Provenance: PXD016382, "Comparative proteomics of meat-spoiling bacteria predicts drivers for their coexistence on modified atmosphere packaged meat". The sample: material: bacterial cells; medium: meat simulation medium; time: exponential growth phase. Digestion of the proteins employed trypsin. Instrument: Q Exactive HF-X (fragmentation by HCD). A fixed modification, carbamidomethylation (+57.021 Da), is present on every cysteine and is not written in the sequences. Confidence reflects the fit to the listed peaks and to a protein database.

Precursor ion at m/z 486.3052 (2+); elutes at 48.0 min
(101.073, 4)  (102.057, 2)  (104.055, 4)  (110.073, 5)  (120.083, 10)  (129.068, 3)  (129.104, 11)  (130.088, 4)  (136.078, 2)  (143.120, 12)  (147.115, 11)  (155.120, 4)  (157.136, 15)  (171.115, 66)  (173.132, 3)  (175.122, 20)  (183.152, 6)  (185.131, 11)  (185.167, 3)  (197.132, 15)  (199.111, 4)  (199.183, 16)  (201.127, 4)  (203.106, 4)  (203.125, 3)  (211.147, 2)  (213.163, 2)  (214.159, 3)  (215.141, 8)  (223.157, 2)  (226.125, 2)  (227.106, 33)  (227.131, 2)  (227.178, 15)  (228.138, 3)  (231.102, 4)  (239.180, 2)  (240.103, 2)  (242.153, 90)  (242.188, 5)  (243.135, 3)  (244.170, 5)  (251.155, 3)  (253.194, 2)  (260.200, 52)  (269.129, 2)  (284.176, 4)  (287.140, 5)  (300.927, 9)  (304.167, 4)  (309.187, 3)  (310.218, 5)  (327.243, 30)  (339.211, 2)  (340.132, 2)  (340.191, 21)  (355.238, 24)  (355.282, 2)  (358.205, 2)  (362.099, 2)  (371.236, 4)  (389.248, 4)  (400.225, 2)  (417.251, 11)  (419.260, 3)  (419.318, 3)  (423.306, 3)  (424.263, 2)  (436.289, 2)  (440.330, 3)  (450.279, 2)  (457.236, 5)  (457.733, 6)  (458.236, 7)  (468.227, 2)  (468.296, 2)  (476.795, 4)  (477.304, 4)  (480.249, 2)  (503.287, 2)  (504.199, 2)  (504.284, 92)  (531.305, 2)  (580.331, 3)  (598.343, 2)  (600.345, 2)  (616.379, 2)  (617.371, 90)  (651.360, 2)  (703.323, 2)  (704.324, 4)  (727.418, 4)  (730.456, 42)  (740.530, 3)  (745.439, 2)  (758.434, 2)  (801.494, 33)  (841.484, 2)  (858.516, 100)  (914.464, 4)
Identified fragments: 101.07 GA-CO internal | 102.06 imm E | 129.07 GA internal | 143.12 a2 | 157.14 AL-CO internal | 171.12 b2 | 173.13 IS-CO internal | 175.12 y1 | 185.13 AL internal | 199.18 LI-CO internal | 201.13 IS internal | 214.16 a3 | 215.14 IE-CO internal | 227.18 LI internal | 242.15 b3 | 243.14 IE internal | 287.14 y2-NH3 | 304.17 y2 | 309.19 y5++ | 327.24 a4 | 355.24 b4 | 400.23 y3-NH3 | 417.25 y3 | 477.30 precursor-H2O++ | 504.28 y4 | 600.35 y5-NH3 | 617.37 y5 | 730.46 y6 | 801.49 y7 | 841.48 y8-NH3 | 858.52 y8
Suggested sequence: IGALISIER (prob. 99%)
Calculated mass: 970.5811 Da | Precursor mass error: +15.1 ppm | Share of listed intensity explained: 67% | Bonds covered: 8 of 8 | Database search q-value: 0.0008 | Order not fixed by the main ion series: none